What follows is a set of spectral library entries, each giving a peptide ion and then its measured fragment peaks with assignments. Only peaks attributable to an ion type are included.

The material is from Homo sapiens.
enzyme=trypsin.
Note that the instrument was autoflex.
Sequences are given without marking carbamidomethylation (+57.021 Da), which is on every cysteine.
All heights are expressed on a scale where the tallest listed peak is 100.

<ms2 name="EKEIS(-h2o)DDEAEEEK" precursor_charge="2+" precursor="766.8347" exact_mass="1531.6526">
<mz_values>240.133 241.117 258.141 276.153 369.175 387.186 405.196 472.270 500.272 534.235 605.276 620.257 666.304 684.316 702.306 702.811 734.309 757.825 799.340 849.342 928.385 964.363 981.421 1033.388 1146.471 1257.496 1275.517</mz_values>
<intensity_values>9 2 5 2 5 16 6 2 2 6 5 2 3 5 8 10 9 100 3 10 2 2 2 6 22 5 24</intensity_values>
<annotation>"b2-H2O" "b2-NH3" "b2" "y2" "b3-H2O" "b3" "y3" "a4" "b4" "y4" "y5" "b11-H2O^2" "b6-H2O" "b6" "y12^2" "y12^2 iso1" "y6" "precursor-H2O^2" "b7" "y7" "b8" "y8" "b9-H2O" "y9" "y10" "b11" "y11"</annotation>
</ms2>
Est. probability: 0.90